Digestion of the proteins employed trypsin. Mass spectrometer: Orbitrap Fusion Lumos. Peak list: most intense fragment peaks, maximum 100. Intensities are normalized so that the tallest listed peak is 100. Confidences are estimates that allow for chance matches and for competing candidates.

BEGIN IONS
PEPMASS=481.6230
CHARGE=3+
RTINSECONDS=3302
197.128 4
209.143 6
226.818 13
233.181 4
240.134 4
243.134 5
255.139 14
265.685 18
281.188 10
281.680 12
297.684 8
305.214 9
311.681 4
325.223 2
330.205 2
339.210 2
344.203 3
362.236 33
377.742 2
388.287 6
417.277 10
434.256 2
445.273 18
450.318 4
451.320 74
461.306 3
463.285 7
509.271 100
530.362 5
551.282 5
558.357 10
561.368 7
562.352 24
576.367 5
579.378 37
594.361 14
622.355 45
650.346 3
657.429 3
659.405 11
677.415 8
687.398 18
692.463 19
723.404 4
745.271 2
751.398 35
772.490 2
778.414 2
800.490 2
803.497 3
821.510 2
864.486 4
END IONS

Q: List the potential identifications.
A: [TMTpro]-GM[Oxidation]IELQK[TMTpro] [high]

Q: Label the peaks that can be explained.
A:
| m/z | ion |
|---|---|
| 243.134 | internal IE |
| 281.680 | y_2-17(2+) |
| 305.214 | whole tag |
| 362.236 | b_1 |
| 445.273 | b_2-64 |
| 451.320 | y_1 |
| 509.271 | b_2 |
| 558.357 | b_3-64 |
| 561.368 | y_2-18 |
| 562.352 | y_2-17 |
| 579.378 | y_2 |
| 594.361 | a_3 |
| 622.355 | b_3 |
| 687.398 | b_4-64 |
| 692.463 | y_3 |
| 723.404 | a_4 |
| 751.398 | b_4 |
| 803.497 | y_4-18 |
| 821.510 | y_4 |
| 864.486 | b_5 |

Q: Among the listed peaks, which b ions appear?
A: b1, b2, b3, b4 and b5.

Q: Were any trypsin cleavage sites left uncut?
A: No.